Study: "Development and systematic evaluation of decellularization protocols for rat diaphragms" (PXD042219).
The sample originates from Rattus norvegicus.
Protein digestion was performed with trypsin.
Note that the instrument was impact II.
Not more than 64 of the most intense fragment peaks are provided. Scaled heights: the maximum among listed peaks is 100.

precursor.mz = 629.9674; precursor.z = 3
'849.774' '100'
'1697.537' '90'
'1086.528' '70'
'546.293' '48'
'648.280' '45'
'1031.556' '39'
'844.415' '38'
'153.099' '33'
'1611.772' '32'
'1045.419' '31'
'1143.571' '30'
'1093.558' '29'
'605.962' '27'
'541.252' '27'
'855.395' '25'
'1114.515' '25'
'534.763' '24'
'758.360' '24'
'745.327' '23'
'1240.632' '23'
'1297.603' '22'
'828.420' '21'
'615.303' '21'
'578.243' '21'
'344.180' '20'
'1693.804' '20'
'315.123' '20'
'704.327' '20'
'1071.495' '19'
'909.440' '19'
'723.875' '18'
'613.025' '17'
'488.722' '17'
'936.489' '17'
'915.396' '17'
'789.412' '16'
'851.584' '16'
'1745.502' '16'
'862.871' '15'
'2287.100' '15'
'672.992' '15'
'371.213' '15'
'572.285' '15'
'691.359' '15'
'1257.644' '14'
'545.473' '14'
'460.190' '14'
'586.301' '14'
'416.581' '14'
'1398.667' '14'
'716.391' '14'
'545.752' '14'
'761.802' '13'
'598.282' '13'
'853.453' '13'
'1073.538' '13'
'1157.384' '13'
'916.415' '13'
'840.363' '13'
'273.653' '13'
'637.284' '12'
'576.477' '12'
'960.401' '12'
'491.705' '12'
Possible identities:
- GHP(+15.99)GP(+15.99)P(+15.99)GPP(+15.99)GEQGLP(+15.99)GTAGK (prob. 35%)
Neutral mass: 1886.880 Da
Fragment annotation: 273.653 (y6²⁺), 460.190 (b5-H2O), 546.293 (y6), 572.285 (y12²⁺), 578.243 (b12-NH3²⁺), 598.282 (internal P(+15.99)GEQGL), 648.280 (b7), 716.391 (y8), 745.327 (b8), 840.363 (b9-H2O), 862.871 (b19-NH3²⁺), 915.396 (b10), 1143.571 (y12), 1240.632 (y13), 1693.804 (y18)